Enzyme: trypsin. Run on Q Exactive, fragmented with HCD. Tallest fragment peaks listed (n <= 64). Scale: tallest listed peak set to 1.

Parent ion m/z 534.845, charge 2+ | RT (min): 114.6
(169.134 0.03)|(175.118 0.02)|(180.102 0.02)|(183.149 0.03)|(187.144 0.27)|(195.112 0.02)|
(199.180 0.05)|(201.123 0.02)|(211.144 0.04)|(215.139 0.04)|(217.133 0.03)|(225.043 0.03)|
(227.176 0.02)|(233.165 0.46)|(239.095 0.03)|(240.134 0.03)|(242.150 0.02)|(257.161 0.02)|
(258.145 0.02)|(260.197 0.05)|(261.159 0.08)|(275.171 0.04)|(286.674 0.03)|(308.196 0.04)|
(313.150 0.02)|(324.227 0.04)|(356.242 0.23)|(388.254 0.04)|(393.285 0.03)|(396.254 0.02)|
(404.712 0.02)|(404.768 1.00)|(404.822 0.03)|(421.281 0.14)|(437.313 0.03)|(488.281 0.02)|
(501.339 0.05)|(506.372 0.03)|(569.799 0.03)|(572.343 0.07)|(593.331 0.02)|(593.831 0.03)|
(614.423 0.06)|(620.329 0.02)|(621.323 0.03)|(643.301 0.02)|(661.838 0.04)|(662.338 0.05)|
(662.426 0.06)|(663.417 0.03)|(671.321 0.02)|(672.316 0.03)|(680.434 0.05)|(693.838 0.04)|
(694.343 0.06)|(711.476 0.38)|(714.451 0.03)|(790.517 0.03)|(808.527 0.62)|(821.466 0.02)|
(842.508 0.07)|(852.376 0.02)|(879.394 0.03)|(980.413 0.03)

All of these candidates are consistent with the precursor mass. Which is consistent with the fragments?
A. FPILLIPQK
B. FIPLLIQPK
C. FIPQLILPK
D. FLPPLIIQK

The answer is D. Match counts for b and y ions: 3 for A, 5 for B, 5 for C and 9 for D.

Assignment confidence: 0.99
Labelled peaks: internal-LP-CO (183.149); internal-PP (195.112); internal-LI-CO (199.180); internal-LP (211.144); internal-LI (227.176); a(2) (233.165); internal-IQ (242.150); y(2)-H2O (257.161); y(2)-NH3 (258.145); b(2) (261.159); y(2) (275.171); internal-LPP (308.196); internal-PLI (324.227); y(6)++ (356.242); y(3) (388.254); y(7)-NH3++ (396.254); y(7)++ (404.768); internal-LPPL (421.281); internal-PLII (437.313); y(4) (501.339); y(5) (614.423); internal-PPLIIQ (662.426); b(6)-H2O (663.417); y(6) (711.476); y(7) (808.527)